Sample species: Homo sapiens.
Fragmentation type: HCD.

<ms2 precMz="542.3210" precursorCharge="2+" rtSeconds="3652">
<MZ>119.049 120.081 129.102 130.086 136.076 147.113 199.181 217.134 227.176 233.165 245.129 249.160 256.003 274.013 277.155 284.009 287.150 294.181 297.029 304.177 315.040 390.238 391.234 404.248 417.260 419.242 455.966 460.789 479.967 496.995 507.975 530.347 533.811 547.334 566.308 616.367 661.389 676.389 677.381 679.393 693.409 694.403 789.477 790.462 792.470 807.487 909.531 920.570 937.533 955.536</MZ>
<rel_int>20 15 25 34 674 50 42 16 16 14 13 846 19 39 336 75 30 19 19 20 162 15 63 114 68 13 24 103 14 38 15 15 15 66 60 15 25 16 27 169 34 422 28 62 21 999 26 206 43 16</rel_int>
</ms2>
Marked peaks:
- imm(F), 120.081
- y1-H2O+, 129.102
- y1-NH3+, 130.086
- imm(Y), 136.076
- y1+, 147.113
- internal LL-CO, 199.181
- internal PF-CO, 217.134
- internal LL, 227.176
- internal PF, 245.129
- a2+, 249.160
- b2+, 277.155
- y2+, 294.181
- internal FR, 304.177
- b3+, 390.238
- y3+, 391.234
- y6++, 404.248
- internal LFR, 417.260
- y7++, 460.789
- internal LLFR, 530.347
- precursor-NH3++, 533.811
- y4+, 547.334
- y5-NH3+, 677.381
- b5+, 693.409
- y5+, 694.403
- b6+, 790.462
- y6+, 807.487
- a7+, 909.531
- y7+, 920.570
- b7+, 937.533
First choice: YLLFRPFK
Probability correct: 99%
PTMs: none; Chemical formula: C56H82N12O10; Calculated mass: 1082.6277 Da; Matched intensity: 84%; Bond coverage: 7 of 7; Observed mass: 1082.627 Da; Order not shown by the fragments: none